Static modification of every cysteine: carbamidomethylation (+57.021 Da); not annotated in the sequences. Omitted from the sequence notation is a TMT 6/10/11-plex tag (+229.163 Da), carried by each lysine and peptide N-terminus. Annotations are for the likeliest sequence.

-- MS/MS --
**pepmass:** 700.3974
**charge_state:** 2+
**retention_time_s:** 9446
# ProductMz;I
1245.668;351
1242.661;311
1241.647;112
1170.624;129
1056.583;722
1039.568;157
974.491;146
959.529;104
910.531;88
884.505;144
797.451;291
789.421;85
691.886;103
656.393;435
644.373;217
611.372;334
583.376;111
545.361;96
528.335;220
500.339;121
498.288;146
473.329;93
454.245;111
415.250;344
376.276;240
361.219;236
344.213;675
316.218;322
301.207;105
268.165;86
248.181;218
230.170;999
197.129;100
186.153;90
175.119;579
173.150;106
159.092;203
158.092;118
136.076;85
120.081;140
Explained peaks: 230.170 whole tag, 1056.583 y9, 344.213 b1, 175.119 y1, 611.372 b4, 316.218 a1, 797.451 b5, 361.219 y3, 159.092 Imm-W, 1039.568 b7, 498.288 b3, 884.505 y7-H2O, 158.092 y1-NH3, 454.245 PGLW internal, 583.376 a4, 959.529 y8, 691.886 precursor-NH3²⁺, 910.531 b6, 268.165 PGL internal, 789.421 y6
Candidates:
  NPGLWLESVR	0.99
Molecular formula: C61[13C]4H103N16[15N]O17
Intensity explained: 61%
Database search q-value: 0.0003
Measured neutral mass: 1398.780 Da
Order not shown by the fragments: S8-V9

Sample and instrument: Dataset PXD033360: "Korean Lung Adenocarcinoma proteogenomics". The sample under study is from Homo sapiens. Experimental condition: material: lung tissue; clinical group: never-smoker lung adenocarcinoma without EGFR or ALK alteration; extract: tryptic peptides, high-pH reversed-phase fraction, global proteome; fraction: 11. Digested with trypsin. MS instrument: Q Exactive | fragmentation: HCD.